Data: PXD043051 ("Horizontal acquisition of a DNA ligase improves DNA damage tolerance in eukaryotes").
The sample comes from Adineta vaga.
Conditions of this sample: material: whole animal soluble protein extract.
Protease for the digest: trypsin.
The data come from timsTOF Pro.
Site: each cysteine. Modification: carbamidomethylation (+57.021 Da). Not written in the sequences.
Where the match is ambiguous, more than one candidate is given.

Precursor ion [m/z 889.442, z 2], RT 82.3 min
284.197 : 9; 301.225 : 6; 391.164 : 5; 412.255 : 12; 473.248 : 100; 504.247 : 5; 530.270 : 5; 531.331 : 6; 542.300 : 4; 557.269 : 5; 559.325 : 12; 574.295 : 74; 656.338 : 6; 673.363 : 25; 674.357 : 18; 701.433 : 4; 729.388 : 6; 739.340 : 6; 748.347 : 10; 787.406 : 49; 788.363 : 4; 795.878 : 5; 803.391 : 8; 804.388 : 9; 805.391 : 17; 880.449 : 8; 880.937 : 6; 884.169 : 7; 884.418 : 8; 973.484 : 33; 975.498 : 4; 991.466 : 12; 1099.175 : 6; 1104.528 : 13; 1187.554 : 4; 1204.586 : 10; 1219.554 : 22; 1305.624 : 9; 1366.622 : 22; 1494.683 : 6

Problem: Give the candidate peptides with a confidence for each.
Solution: GILQFDMWNVTPSNR
Probability: 99%

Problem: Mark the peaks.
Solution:
y4+: 473.248
y5+: 574.295
y7+: 787.406
y8+: 973.484
y6+: 673.363
y10+: 1219.554
y11+: 1366.622
b6+: 674.357
b7+: 805.391
y9+: 1104.528
b8+: 991.466
b4+: 412.255
b5+: 559.325
b10+: 1204.586
b11+: 1305.624
b3+: 284.197
y13++: 804.388
b6-H2O+: 656.338
a5+: 531.331
y12+: 1494.683
y13-NH3++: 795.878
internal LQFD: 504.247
internal QFD: 391.164
y5-NH3+: 557.269
b10-NH3+: 1187.554
b5-NH3+: 542.300
b7-NH3+: 788.363

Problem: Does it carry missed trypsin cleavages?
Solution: None present.

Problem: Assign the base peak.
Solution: The ion at m/z 473.248 is y4+, corresponding to the last 4 residues (PSNR), charge 1+.

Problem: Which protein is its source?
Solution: Ribonucleoside-diphosphate reductase (XAT740_LOCUS43968, A0A815Y4A3, Adineta ricciae), residues 597 to 611 (shared; other genes: 1).